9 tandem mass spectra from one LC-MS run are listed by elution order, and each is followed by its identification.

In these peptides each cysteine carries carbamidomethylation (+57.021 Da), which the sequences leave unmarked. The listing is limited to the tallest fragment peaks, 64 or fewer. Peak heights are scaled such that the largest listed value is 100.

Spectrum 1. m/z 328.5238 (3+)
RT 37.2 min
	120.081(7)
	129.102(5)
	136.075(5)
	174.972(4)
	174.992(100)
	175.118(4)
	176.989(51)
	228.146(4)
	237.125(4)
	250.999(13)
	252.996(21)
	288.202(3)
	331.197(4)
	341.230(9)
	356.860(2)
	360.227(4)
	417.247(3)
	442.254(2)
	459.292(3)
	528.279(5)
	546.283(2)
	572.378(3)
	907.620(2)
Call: ARLPEELR (probable, 90%)
Molecular formula: C42H74N14O13; Theoretical neutral mass: 982.5560 Da; Neutral mass: 982.550 Da
Assignments: 175.118 is y1 +R, 288.202 is y2 +L, 417.247 is y3 +E, 546.283 is y4 +E, 228.146 is b2 +AR, 341.230 is b3 +L, 528.279 is y4-H2O

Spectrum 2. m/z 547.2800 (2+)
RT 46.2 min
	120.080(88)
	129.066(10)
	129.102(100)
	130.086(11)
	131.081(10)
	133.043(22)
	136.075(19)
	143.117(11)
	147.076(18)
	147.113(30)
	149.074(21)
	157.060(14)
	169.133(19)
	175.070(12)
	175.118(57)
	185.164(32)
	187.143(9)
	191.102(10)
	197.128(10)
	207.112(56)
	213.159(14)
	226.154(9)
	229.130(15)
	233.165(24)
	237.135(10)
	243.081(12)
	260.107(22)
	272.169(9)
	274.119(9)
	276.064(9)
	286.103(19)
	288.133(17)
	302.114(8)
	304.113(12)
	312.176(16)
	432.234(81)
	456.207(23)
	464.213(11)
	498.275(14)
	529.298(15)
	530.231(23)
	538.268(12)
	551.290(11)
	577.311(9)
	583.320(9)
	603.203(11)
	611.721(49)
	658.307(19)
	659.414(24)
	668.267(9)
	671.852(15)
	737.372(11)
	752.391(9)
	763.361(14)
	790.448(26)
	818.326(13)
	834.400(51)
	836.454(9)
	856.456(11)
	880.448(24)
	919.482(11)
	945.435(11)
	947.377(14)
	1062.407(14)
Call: SSEMIINTAK (probable, 90%)
Molecular formula: C45H80N12O17S; Theoretical neutral mass: 1092.5485 Da; Neutral mass: 1092.545 Da
Assignments: 147.113 is y1 +K, 659.414 is y6, 790.448 is y7 +M, 919.482 is y8 +E, 175.070 is b2 +SS, 304.113 is b3 +E, 129.102 is y1-H2O, 130.086 is y1-NH3, 529.298 is y5-NH3, 157.060 is b2-H2O, 286.103 is b3-H2O, 530.231 is b5-H2O, 147.076 is a2, 538.268 is precursor-H2O 2+
Likely also present: GTFICDECCSVHR (3+, m/z 547.56): 175.118 is y1, 312.176 is y2, 498.275 is y4, 658.307 is y5, 947.377 is y7, 1062.407 is y8

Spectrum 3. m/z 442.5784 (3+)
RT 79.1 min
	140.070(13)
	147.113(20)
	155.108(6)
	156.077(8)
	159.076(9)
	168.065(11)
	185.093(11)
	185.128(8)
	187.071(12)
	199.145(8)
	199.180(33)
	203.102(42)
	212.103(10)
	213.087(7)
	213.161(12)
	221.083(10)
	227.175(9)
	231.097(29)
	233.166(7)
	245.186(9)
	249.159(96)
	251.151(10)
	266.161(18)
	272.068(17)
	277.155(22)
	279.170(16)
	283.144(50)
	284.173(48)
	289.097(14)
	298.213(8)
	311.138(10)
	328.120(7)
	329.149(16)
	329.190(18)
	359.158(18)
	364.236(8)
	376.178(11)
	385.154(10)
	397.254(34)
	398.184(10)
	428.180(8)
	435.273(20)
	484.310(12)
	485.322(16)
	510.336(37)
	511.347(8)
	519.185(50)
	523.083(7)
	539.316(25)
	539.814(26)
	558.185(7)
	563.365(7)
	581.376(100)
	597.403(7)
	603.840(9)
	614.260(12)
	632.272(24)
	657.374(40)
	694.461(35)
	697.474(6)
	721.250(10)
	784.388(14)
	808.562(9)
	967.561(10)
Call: TEQCLLALLHK (secure, 99%)
Molecular formula: C58H100N16O17S; Theoretical neutral mass: 1324.7173 Da; Neutral mass: 1324.713 Da
Assignments: 147.113 is y1 +K, 284.173 is y2 +H, 397.254 is y3 +L, 510.336 is y4 +L, 581.376 is y5 +A, 694.461 is y6 +L, 967.561 is y8 +CL, 231.097 is b2 +TE, 359.158 is b3 +Q, 519.185 is b4 +C, 632.272 is b5 +L, 266.161 is y2-H2O, 539.814 is y9-NH3 2+, 603.840 is y10-H2O 2+, 213.087 is b2-H2O, 614.260 is b5-H2O, 203.102 is a2, 185.128 is LA internal, 199.180 is LL-CO internal, 227.175 is LL internal, 251.151 is LH internal, 289.097 is QC internal, 298.213 is LLA internal, 364.236 is LLH internal, 435.273 is ALLH internal

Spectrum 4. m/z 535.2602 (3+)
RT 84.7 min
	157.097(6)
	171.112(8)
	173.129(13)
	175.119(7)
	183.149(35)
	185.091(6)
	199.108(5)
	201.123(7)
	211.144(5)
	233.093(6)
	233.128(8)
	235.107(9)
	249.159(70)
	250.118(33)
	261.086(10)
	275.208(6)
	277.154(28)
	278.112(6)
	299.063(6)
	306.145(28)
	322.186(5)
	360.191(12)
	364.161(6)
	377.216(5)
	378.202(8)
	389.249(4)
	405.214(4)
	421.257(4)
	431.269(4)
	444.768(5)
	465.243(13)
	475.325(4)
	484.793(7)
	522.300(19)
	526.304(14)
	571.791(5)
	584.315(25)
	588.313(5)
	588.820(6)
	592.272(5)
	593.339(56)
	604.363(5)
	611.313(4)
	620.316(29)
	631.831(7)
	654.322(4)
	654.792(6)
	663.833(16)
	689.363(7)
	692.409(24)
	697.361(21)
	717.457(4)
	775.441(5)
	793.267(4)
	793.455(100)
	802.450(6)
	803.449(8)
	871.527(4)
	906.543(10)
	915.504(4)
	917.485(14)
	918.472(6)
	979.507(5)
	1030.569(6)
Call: NYSPYDM(ox)LESIKK (secure, 99%)
Molecular formula: C71H110N16O24S; Theoretical neutral mass: 1602.7600 Da; Neutral mass: 1602.759 Da
Assignments: 275.208 is y2 +KK, 475.325 is y4 +SI, 604.363 is y5 +E, 717.457 is y6 +L, 979.507 is y8 +DM(ox), 571.791 is y9 2+ +Y, 620.316 is y10 2+ +P, 663.833 is y11 2+ +S, 278.112 is b2 +NY, 611.313 is y10-H2O 2+, 631.831 is y11-CH4SO 2+, 261.086 is b2-NH3, 250.118 is a2

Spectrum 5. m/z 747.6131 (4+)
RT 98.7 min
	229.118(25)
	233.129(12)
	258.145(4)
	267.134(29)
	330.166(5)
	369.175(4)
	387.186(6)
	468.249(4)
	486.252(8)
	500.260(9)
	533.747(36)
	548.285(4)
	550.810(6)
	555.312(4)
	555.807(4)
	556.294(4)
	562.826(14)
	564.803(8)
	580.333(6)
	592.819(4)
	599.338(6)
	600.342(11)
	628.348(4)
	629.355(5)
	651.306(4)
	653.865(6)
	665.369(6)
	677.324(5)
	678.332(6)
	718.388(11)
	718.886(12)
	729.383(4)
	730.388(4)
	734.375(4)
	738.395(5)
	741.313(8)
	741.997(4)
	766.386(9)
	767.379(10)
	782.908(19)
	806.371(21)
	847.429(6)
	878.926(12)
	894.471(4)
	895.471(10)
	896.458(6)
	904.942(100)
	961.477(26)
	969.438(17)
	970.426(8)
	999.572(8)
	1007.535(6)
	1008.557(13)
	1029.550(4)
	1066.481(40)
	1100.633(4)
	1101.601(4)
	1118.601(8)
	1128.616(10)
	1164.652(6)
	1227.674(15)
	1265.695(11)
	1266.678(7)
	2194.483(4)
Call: VPRPERPDLVFEEEDLPYEEEIMR (probable, 90%)
Molecular formula: C132H203N33O44S; Theoretical neutral mass: 2986.4382 Da; Neutral mass: 2986.423 Da
Assignments: 548.285 is y4, 677.324 is y5 +E, 806.371 is y6 +E, 969.438 is y7 +Y, 1066.481 is y8 +P, 533.747 is y8 2+, 580.333 is b10 2+, 653.865 is b11 2+ +F, 718.388 is b12 2+ +E, 782.908 is b13 2+ +E, 847.429 is b14 2+ +E, 904.942 is b15 2+ +D, 961.477 is b16 2+ +L, 330.166 is y5-H2O 2+, 229.118 is DL internal, 718.886 is b12 2+ M+1

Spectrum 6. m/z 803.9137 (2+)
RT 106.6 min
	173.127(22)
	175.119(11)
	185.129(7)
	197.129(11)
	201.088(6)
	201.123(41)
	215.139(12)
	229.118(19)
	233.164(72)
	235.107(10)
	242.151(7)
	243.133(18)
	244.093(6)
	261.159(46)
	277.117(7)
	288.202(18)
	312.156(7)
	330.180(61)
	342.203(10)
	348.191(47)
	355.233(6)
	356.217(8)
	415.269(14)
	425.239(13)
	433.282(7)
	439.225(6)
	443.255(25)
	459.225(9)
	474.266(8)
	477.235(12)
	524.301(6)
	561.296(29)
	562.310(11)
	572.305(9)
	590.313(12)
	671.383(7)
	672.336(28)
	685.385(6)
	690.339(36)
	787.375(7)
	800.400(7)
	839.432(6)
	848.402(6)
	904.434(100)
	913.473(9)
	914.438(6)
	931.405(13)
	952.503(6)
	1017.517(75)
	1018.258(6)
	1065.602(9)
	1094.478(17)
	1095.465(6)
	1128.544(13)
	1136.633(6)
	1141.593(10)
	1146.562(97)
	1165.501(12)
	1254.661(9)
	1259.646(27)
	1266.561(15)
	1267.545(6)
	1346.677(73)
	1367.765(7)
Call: LFSIELVDESGEIR (secure, 99%)
Molecular formula: C71H115N17O25; Theoretical neutral mass: 1605.8250 Da; Neutral mass: 1605.813 Da
Assignments: 175.119 is y1 +R, 288.202 is y2 +I, 474.266 is y4 +GE, 561.296 is y5 +S, 690.339 is y6 +E, 904.434 is y8 +VD, 1017.517 is y9 +L, 1146.562 is y10 +E, 1259.646 is y11 +I, 1346.677 is y12 +S, 261.159 is b2 +LF, 348.191 is b3 +S, 590.313 is b5 +IE, 672.336 is y6-H2O, 1128.544 is y10-H2O, 330.180 is b3-H2O, 572.305 is b5-H2O, 685.385 is b6-H2O, 233.164 is a2, 173.127 is SI-CO internal, 201.123 is SI internal, 215.139 is IE-CO internal, 235.107 is FS internal, 243.133 is IE internal, 342.203 is ELV internal, 356.217 is IEL internal, 477.235 is FSIE internal

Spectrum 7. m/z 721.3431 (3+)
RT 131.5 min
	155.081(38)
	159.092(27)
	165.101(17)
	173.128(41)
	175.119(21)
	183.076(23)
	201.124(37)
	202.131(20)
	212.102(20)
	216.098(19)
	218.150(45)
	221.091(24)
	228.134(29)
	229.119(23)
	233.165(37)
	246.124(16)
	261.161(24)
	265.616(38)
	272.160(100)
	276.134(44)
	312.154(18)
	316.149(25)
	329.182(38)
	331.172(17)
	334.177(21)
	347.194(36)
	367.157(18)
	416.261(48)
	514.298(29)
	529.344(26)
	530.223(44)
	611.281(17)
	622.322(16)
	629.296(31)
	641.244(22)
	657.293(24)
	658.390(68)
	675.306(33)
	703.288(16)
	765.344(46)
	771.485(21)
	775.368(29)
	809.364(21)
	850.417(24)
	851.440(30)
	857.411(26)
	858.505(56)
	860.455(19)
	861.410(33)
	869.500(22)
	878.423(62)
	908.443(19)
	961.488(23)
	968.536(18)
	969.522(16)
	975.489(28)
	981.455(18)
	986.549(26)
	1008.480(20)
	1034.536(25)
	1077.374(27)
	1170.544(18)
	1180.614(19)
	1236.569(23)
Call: SWDDEWEEVQSLEIGIAR (probable, 90%)
Molecular formula: C95H140N24O34; Theoretical neutral mass: 2160.9964 Da; Neutral mass: 2161.007 Da
Assignments: 175.119 is y1 +R, 416.261 is y4 +GIA, 529.344 is y5 +I, 658.390 is y6 +E, 771.485 is y7 +L, 858.505 is y8 +S, 986.549 is y9 +Q, 1077.374 is b8, 968.536 is y9-H2O, 969.522 is y9-NH3, 878.423 is y15-H2O 2+, 246.124 is a2, 329.182 is QSL internal, 159.092 is Imm-W

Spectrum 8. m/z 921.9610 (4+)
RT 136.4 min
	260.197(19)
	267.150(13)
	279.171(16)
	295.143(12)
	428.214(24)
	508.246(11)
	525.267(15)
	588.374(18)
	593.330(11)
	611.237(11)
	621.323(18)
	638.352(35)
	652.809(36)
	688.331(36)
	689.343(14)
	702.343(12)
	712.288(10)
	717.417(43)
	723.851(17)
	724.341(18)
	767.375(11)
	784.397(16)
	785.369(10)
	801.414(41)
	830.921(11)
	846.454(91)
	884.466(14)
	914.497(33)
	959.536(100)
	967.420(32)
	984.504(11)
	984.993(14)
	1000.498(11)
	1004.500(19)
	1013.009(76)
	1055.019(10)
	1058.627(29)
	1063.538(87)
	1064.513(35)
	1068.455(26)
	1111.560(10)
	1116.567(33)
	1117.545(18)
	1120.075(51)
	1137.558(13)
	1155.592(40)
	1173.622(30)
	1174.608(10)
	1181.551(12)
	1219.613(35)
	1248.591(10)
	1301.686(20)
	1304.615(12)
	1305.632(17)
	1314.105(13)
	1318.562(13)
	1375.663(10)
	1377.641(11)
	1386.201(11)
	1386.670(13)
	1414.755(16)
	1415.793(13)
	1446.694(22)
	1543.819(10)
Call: VVDNPIYLSDMGAALTGAESHELQDVLEETNILK (secure, 99%)
Molecular formula: C160H258N40O57S; Theoretical neutral mass: 3683.8240 Da; Neutral mass: 3683.815 Da
Assignments: 260.197 is y2 +LK, 588.374 is y5 +TNI, 717.417 is y6 +E, 846.454 is y7 +E, 959.536 is y8 +L, 1058.627 is y9 +V, 1173.622 is y10 +D, 1301.686 is y11 +Q, 1414.755 is y12 +L, 1543.819 is y13 +E, 884.466 is y15 2+ +SH, 984.504 is y17 2+ +AE, 1013.009 is y18 2+ +G, 1063.538 is y19 2+ +T, 1120.075 is y20 2+ +L, 1155.592 is y21 2+ +A, 1219.613 is y23 2+ +GA, 1386.201 is y26 2+ +SDM, 428.214 is b4, 525.267 is b5 +P, 638.352 is b6 +I, 801.414 is b7 +Y, 914.497 is b8 +L, 1116.567 is b10 +SD, 1304.615 is b12 +MG, 1375.663 is b13 +A, 1446.694 is b14 +A, 1314.105 is b25 2+, 1004.500 is y18-NH3 2+, 1055.019 is y19-NH3 2+, 1111.560 is y20-NH3 2+, 1377.641 is y26-NH3 2+, 508.246 is b5-NH3, 621.323 is b6-NH3, 784.397 is b7-NH3

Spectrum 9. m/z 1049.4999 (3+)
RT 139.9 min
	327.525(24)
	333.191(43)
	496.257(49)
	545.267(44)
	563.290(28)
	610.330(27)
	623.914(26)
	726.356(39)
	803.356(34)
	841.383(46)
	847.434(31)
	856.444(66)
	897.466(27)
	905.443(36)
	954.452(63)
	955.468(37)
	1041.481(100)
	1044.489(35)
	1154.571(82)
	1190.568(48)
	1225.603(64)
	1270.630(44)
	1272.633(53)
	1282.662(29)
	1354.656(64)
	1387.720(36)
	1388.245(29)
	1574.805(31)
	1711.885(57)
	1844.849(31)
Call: FSQTVLGADAEALTDSWEALSLDTEYWK (probable, 90%)
Molecular formula: C142H208N32O49; Theoretical neutral mass: 3145.4768 Da; Neutral mass: 3145.478 Da
Assignments: 333.191 is y2 +WK, 496.257 is y3 +Y, 726.356 is y5 +TE, 841.383 is y6 +D, 954.452 is y7 +L, 1041.481 is y8 +S, 1154.571 is y9 +L, 1225.603 is y10 +A, 1354.656 is y11 +E, 563.290 is b5, 1190.568 is b12, 545.267 is b5-H2O

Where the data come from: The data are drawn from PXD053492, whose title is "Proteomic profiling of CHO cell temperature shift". Source species: Cricetulus griseus. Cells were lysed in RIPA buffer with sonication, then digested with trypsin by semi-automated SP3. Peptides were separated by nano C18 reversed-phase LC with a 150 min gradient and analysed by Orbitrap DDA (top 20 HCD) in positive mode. Sample conditions: strain: CHO-K1 (monoclonal antibody producing); material: cells; medium: SFM-II; treatment: 37 °C (no shift). Digestion protease: trypsin. The spectra come from Orbitrap Eclipse, and fragmentation was by HCD.